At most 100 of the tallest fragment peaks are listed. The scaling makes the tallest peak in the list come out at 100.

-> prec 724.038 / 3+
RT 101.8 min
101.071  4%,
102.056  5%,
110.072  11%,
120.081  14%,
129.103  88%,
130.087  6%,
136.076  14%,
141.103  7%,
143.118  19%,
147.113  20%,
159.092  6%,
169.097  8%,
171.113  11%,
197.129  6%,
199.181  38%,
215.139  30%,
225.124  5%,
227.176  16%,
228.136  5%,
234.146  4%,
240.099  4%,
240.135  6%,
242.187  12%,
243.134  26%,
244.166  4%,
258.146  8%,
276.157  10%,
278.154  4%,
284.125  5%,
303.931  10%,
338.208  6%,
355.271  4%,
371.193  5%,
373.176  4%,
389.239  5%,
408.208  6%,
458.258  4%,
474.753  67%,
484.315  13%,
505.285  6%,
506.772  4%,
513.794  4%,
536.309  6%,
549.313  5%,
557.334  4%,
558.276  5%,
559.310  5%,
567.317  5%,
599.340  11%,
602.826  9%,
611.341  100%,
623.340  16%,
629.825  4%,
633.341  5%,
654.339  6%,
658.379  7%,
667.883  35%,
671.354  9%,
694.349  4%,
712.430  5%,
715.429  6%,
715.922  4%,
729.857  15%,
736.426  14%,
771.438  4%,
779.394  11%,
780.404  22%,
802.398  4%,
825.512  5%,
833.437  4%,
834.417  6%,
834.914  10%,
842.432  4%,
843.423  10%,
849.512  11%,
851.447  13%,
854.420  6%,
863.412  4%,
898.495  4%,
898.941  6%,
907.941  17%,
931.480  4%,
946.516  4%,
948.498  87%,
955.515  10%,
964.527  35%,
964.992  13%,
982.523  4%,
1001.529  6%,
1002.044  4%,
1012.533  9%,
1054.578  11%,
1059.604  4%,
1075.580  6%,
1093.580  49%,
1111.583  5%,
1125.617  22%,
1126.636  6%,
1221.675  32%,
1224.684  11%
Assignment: ELLEQVAEFEKAEFVSSSK
Conf.: 99%
Monoisotopic mass: 2169.0841 Da
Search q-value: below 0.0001
Observed mass: 2169.092 Da
Order not fixed by the main ion series: E1-L2, A7-E8, F14-V15
Peak identities: [(101.071, "imm(Q)"), (102.056, "a1"), (120.081, "imm(F)"), (129.103, "y1-H2O"), (130.087, "y1-NH3"), (147.113, "y1"), (215.139, "a2"), (225.124, "b2-H2O"), (234.146, "y2"), (243.134, "b2"), (338.208, "b3-H2O"), (371.193, "internal LEQ"), (408.208, "y4"), (629.825, "y11++"), (654.339, "y6"), (694.349, "b12++"), (729.857, "y13++"), (779.394, "y14++"), (834.417, "y15-H2O++"), (834.914, "y15-NH3++"), (843.423, "y15++"), (854.420, "y8"), (898.941, "y16-H2O++"), (907.941, "y16++"), (964.527, "y9-H2O"), (982.523, "y9"), (1012.533, "y18-NH3++"), (1111.583, "y10")]
Probable co-eluting peptide: ILKEDILSFLEK [z=2] - b2 227.176, y2 276.157, b3 355.271, y3 389.239, b4 484.315, y4 536.309, b5 599.340, y5 623.340, y6 736.426, b7 825.512, y7 849.512, b9 1059.604, y9 1093.580, y10 1221.675

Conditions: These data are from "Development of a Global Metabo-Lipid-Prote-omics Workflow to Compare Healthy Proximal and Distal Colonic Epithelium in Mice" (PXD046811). Derived from Mus musculus. Experimental condition: genotype: wild type; health: healthy. The sample was digested using trypsin. Note that the data were acquired on Q Exactive HF-X with HCD fragmentation.